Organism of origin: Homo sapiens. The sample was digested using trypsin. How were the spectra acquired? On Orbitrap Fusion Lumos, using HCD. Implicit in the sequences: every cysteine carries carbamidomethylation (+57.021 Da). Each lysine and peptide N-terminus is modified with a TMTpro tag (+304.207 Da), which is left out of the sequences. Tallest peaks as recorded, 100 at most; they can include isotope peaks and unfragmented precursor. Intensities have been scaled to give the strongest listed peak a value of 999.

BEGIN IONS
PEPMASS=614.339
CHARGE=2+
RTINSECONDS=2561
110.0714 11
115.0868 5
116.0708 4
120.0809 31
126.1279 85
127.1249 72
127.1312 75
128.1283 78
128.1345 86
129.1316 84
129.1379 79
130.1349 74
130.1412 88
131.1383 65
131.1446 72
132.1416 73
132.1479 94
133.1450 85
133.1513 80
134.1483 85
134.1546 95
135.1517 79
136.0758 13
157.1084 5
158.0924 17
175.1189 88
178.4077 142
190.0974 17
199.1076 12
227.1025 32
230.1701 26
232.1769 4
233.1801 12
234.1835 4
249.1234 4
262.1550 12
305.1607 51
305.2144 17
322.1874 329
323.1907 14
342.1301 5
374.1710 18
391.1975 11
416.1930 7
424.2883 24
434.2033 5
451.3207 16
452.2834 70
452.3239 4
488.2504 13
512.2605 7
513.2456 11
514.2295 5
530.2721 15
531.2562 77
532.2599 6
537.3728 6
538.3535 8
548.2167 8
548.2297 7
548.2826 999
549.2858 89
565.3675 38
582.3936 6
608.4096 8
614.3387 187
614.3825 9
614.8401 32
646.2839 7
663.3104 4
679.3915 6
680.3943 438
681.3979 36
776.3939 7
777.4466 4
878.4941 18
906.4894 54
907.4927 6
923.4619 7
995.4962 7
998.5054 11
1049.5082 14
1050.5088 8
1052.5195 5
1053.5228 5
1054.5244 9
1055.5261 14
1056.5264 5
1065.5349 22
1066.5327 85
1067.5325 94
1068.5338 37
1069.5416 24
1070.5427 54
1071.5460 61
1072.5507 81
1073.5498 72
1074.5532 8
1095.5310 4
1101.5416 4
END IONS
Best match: FLDPEFR
Conf.: secure
Chemical formula: C52[13C]7H87N11[15N]2O15
Intensity explained: 81%
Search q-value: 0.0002
Species: Homo sapiens
Neutral mass: 1226.663 Da
Residues whose order the peaks leave open: none
Matched peaks:
ion	m/z
F immonium	120.0809
reporter	126.1279
reporter	127.1249
reporter	127.1312
reporter	128.1283
reporter	128.1345
reporter	129.1316
reporter	129.1379
reporter	130.1349
reporter	130.1412
reporter	131.1383
reporter	131.1446
reporter	132.1416
reporter	132.1479
reporter	133.1450
reporter	133.1513
reporter	134.1483
reporter	134.1546
reporter	135.1517
y1-H2O	157.1084
y1-NH3	158.0924
y1	175.1189
internal PE-CO	199.1076
internal PE	227.1025
y2-NH3	305.1607
intact tag	305.2144
y2	322.1874
y2 M+1	323.1907
internal DPE	342.1301
internal PEF	374.1710
a1	424.2883
y3-NH3	434.2033
b1	452.2834
y4-H2O	530.2721
y4-NH3	531.2562
y4-NH3 M+1	532.2599
a2	537.3728
y4	548.2826
y4 M+1	549.2858
b2	565.3675
parent 2+	614.3387
parent 2+ M+1	614.8401
y5-NH3	646.2839
y5	663.3104
b3	680.3943
b3 M+1	681.3979
y6	776.3939
b4	777.4466
a5	878.4941
b5	906.4894
b5 M+1	907.4927